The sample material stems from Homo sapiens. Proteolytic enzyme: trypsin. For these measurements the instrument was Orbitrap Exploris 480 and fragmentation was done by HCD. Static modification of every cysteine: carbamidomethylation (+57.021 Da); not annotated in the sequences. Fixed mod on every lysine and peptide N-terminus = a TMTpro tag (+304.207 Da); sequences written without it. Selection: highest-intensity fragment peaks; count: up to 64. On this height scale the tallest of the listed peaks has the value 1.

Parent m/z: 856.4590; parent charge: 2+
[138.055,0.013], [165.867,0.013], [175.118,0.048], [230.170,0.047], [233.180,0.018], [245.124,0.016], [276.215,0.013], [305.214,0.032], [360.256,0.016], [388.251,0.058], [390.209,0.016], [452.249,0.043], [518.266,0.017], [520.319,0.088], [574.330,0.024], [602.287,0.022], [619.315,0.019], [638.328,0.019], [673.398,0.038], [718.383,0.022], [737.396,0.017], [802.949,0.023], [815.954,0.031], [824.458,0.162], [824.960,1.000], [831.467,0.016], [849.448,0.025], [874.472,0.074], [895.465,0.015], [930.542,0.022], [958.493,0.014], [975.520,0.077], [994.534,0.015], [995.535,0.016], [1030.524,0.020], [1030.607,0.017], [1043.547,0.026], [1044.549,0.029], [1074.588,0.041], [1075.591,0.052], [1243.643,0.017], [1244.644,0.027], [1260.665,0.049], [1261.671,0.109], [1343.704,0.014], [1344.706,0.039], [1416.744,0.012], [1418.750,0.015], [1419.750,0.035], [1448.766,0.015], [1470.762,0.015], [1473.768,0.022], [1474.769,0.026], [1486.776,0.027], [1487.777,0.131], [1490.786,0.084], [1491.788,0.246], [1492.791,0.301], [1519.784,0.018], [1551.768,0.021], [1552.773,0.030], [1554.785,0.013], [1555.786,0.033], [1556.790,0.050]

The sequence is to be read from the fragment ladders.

At charge 2+, a precursor m/z of 856.4590 gives a neutral mass of 1710.903 Da.

Beginning at water plus a proton (19.018), read the y ions from the C-terminus:
y1 175.118: +156.100 = R
y(n) 390.209: +215.091 = possibly N + T, or Q + S (order not shown)
y(n) 518.266: +128.057 = Q
y(n) 619.315: +101.049 = T
y(n) 718.383: +99.068 = V
y(n) 874.472: +156.089 = possibly R, or G + V (order not shown)
y(n) 975.520: +101.048 = T
y(n) 1074.588: +99.068 = V
y(n) 1260.665: +186.077 = W
The whole peptide (MH+) lies 451.25 above the last y ion, matching M(+15.99) with the terminal +304.21

Starting from a proton (1.007), the b series reads from the N-terminus:
b1 452.249: +451.242 = M(+15.99) with the terminal +304.21
b2 638.328: +186.079 = W
b3 737.396: +99.068 = V
b5 895.465: +158.069 = possibly A + S, or G + T (order not shown)
b6 994.534: +99.069 = V

From b 895.465, y 874.472 and the neutral mass: 57.02 = G

From these steps alone: M(ox)WVTGVVTQ(215.091 Da)R.

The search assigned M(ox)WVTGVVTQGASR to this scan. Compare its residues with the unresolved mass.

215.091 Da is GAS, whose residues add up to 215.091.
Its calculated mass is 1710.905 Da, and the precursor gives 1710.903.

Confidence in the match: very high, 99%
Matched peaks:
y1: 175.12
y2-NH3: 245.12
whole tag: 305.21
y4: 390.21
b1: 452.25
y5: 518.27
b2-CH4SO: 574.33
y6-NH3: 602.29
y6: 619.32
b2: 638.33
b3-CH4SO: 673.40
y7: 718.38
b3: 737.40
p-CH4SO²⁺: 824.46
b5-CH4SO: 831.47
y9: 874.47
b5: 895.47
y10-NH3: 958.49
y10: 975.52
b6: 994.53
b6 13C: 995.54
y11: 1074.59
b7-H2O: 1075.59
y12-NH3: 1243.64
y12: 1260.67
b12-H2O: 1519.78